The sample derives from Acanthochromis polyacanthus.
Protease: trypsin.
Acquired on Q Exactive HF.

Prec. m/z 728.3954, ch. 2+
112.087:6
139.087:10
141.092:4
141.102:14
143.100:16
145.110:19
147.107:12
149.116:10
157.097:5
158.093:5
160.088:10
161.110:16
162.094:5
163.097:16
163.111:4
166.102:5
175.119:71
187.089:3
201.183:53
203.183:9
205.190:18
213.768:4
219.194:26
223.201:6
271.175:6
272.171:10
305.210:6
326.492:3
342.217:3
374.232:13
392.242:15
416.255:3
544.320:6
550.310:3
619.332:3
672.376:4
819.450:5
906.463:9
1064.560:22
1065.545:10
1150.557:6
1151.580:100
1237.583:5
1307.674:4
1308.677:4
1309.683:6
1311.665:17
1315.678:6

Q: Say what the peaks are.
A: 175.119 y1 +R; 416.255 y4 +GAL; 544.320 y6 +GA; 672.376 y7 +Q; 819.450 y8 +F; 906.463 y9 +S; 1064.560 y11 +GT; 392.242 b1 +(itraq8)-S; 550.310 b3 +GT; 158.093 y1-NH3; 271.175 y2-NH3; 342.217 y3-NH3; 619.332 b4-H2O; 1150.557 b10-H2O; 1151.580 b10-NH3; 112.087 imm R-NH3; 305.210 whole tag

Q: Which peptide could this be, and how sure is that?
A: (itraq8)-SGTSFQGAGALR (prob. 99%)

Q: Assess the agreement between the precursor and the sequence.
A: The expected m/z is 728.3965, making the error -1.5 ppm.

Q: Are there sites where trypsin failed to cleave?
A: It has none.

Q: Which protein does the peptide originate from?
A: ATPase plasma membrane Ca2+ transporting 2 (A0A3Q1ENI2), residues 1212 to 1223 (not unique: other genes encoding it, 4).

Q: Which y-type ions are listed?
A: y1, y4, y6, y7, y8, y9 and y11.